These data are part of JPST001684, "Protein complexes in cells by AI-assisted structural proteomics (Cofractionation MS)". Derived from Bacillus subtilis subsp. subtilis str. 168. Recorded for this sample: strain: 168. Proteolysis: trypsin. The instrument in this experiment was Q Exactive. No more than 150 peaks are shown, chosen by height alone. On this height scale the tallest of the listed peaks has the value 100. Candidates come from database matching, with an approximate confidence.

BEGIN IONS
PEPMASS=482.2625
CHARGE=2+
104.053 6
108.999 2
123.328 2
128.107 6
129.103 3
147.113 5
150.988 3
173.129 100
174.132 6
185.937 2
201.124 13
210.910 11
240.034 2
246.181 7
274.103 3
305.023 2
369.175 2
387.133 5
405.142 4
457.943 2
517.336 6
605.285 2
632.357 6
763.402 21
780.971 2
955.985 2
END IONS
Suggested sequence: SIMDGTIVK
Estimated probability: 0.99
Modifications: none
Monoisotopic mass: 962.5107 Da
Precursor error: -0.2 ppm
Intensity explained: 80%
Protein match: Putative efflux system component YhbJ (yhbJ, O31593)
Neutral mass: 962.510 Da
Residues the ladder does not order: S1-I2, G5-I7
Peaks accounted for: 147.113 y1, 246.181 y2, 517.336 y5, 632.357 y6, 763.402 y7, 201.124 b2, 129.103 y1-H2O, 173.129 a2, 274.103 int(DGT), 405.142 int(MDGT), 104.053 M immonium, 174.132 a2 M+1